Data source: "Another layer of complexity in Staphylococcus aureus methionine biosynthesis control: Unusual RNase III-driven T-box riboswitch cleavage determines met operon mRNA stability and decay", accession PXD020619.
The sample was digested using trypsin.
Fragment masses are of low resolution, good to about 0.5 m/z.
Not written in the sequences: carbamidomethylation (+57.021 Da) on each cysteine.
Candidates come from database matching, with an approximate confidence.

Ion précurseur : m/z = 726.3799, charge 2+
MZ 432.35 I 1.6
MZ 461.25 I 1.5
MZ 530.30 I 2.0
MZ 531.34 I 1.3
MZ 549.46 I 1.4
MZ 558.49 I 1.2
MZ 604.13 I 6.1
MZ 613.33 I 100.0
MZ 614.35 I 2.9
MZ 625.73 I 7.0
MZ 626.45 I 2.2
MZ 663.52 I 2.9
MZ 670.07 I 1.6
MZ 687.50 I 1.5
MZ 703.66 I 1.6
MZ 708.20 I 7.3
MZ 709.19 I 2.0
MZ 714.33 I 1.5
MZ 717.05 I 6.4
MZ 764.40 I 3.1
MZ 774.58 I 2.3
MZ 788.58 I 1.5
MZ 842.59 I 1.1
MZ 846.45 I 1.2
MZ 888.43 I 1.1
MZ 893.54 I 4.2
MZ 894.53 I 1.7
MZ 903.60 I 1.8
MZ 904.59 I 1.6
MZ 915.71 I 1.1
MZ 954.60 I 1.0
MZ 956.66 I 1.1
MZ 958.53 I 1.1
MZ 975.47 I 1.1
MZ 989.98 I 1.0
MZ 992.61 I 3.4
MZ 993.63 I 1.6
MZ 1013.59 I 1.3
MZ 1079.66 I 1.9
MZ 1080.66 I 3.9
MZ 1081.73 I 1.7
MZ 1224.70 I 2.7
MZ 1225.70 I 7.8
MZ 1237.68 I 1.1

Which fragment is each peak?
1225.70 -> y10 | 613.33 -> y10^2

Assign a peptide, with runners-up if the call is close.
LLPDGNIDYLYR, probability 0.99

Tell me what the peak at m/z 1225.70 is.
m/z 1225.70 is assigned as y10, that is, the last 10 residues (PDGNIDYLYR), charge 1+.

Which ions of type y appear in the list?
y10.